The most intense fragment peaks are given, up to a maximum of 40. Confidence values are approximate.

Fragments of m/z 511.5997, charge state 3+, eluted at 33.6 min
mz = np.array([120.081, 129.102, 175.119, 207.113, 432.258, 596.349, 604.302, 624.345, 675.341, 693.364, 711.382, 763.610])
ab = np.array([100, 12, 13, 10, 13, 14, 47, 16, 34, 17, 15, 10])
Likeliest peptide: DRVPGVSFAGDGSLR (confidence 0.90)
Modifications: none
Precursor mass error: +1.9 ppm
Protein match: Serine protease, peptidase family S9A (CCNA_03802, A0A0H3CD87)
Measured neutral mass: 1531.777 Da
Order not fixed by the main ion series: D1-V6, G10-D11, G12-L14
Matched peaks: {"y1+": 175.119, "y4+": 432.258, "y6+": 604.302, "y7+": 675.341, "b6+": 624.345, "b7+": 711.382, "b7-H2O+": 693.364, "a6+": 596.349, "Imm-F": 120.081}

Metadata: Sampled organism(s): Caulobacter vibrioides. Recorded for this sample: strain: NA1000 derivative; material: cells; extract: anti-FLAG co-immunoprecipitation after formaldehyde crosslinking. Proteins were subjected to digestion with trypsin. Spectra were recorded on Q Exactive Plus using HCD fragmentation.